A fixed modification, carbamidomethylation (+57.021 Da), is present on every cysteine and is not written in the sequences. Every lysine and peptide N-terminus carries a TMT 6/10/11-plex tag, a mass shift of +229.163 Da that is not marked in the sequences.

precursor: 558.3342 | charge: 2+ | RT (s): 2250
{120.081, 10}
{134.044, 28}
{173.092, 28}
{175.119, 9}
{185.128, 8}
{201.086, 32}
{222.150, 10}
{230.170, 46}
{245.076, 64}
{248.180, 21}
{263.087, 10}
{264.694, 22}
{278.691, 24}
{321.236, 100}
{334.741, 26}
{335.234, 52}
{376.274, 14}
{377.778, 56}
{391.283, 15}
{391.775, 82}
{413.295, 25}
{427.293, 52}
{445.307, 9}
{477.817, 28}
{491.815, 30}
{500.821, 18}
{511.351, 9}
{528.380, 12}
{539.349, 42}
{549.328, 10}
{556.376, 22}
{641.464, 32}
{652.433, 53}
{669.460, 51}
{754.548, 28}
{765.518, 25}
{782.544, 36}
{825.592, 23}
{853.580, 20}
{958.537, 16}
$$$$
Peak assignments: y_1 +D = 134.044, y_2 +E = 263.087, b_3 +RGL = 556.376, b_4 +I = 669.460, b_4++ = 335.234, b_5 +L = 782.544, b_5++ = 391.775, b_6 +A = 853.580, b_6++ = 427.293, b_7++ +E = 491.815, y_2-H2O = 245.076, b_3-NH3 = 539.349, b_4-NH3 = 652.433, b_5-NH3 = 765.518, a_3 = 528.380, a_4 = 641.464, a_5 = 754.548, precursor-H2O++ = 549.328, AE-CO internal = 173.092, LA internal = 185.128, AE internal = 201.086, cleaved tag = 230.170
Likeliest peptide: RGLILAED
Probability correct: 99%
Formula: C46[13C]4H87N12[15N]O15
Theoretical neutral mass: 1114.6549 Da
Precursor error: -1.0 ppm
Share of listed intensity explained: 64%
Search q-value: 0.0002
Protein's organism: Homo sapiens
Observed mass: 1114.654 Da

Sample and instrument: The sample is from Homo sapiens. Experimental condition: strain: SaOS-2; material: osteosarcoma cells; tmt mix: MST4 overexpression and empty vector control, three replicates each. The digest was prepared with trypsin. Instrument: Orbitrap Fusion (fragmentation by HCD).